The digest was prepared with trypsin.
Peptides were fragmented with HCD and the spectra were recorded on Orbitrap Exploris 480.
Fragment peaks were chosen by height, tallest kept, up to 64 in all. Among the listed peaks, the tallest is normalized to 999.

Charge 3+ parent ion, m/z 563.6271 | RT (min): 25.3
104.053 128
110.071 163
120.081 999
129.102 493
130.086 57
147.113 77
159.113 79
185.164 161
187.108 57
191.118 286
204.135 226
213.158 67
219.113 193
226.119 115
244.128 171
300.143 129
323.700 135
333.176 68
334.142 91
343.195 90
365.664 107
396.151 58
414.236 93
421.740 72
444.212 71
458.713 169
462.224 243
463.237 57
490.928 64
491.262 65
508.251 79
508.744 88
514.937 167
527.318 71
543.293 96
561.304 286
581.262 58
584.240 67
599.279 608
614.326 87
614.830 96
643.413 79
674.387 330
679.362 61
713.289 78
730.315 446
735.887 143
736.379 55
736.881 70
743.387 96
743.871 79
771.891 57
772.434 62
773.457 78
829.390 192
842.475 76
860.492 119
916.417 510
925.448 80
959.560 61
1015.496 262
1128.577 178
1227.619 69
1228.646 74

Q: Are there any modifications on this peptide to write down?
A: Modifications to report: none.

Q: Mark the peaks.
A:
imm. M	104.053
imm. H	110.071
imm. F	120.081
y1-H2O	129.102
y1-NH3	130.086
y1	147.113
int VI-CO	185.164
y2-NH3	187.108
a2	191.118
y2	204.135
int VI	213.158
b2	219.113
int DK	244.128
y5++	300.143
y3	333.176
b3	334.142
y6++	365.664
int HEE	396.151
int ADKV	414.236
b8-H2O++	421.740
y4-H2O	444.212
y8++	458.713
y4	462.224
y13+++	490.928
y13+++ iso1	491.262
y9++	508.251
b5-H2O	543.293
b5	561.304
y5-H2O	581.262
y5	599.279
b11++	614.326
b11++ iso1	614.830
b6	674.387
y6-NH3	713.289
y6	730.315
y13++	735.887
b13++	743.387
b14++	771.891
b7	773.457
y7	829.390
b8-H2O	842.475
b8	860.492
y8	916.417
b9	959.560
y9	1015.496
y10	1128.577

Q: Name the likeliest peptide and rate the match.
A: FADKVIVSVMHEEGK
P(correct): 0.99
Alternatives: none found